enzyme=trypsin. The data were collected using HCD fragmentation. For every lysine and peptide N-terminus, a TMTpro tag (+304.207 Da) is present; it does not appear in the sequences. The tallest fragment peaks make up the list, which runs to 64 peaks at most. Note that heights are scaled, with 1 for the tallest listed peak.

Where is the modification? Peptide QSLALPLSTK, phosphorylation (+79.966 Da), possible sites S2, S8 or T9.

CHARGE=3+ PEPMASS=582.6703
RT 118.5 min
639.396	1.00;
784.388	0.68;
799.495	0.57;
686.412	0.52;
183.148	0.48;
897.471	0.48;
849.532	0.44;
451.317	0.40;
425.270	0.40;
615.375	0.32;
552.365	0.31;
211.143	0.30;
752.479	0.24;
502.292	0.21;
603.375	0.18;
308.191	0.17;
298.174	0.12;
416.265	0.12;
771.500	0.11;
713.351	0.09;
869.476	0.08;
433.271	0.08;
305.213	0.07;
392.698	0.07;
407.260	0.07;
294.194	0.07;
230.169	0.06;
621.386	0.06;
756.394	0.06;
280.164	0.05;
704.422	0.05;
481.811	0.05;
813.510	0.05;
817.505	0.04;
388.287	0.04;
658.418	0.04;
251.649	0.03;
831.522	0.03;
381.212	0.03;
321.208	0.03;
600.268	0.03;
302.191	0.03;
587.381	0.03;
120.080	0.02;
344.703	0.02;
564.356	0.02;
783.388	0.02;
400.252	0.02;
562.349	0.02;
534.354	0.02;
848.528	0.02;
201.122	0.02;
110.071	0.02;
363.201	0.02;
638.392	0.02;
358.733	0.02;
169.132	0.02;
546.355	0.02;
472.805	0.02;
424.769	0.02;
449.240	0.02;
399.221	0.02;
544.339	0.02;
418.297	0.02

Localized to S2: QS[Phospho]LALPLSTK. The ions y3 at 639.396, b4 at 784.388 and b5 at 897.471 fit S2 and not S8. Ion evidence (y3 at 639.396, b4 at 784.388 and b5 at 897.471) fits S2, not T9.

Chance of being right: 0.99
Peak labels: [(451.32, "y1"), (552.37, "y2"), (639.40, "y3"), (752.48, "y4"), (849.53, "y5"), (425.27, "y5^2"), (481.81, "y6^2"), (433.27, "b1"), (600.27, "b2"), (713.35, "b3"), (784.39, "b4"), (897.47, "b5"), (534.35, "y2-H2O"), (621.39, "y3-H2O"), (831.52, "y5-H2O"), (416.27, "y5-H2O^2"), (472.81, "y6-H2O^2"), (502.29, "b2-H3PO4"), (615.38, "b3-H3PO4"), (686.41, "b4-H3PO4"), (799.50, "b5-H3PO4"), (756.39, "a4"), (869.48, "a5"), (183.15, "int LP-CO"), (201.12, "int LS"), (211.14, "int LP"), (280.16, "int PLS-H2O"), (298.17, "int PLS"), (399.22, "int PLST"), (305.21, "whole tag")]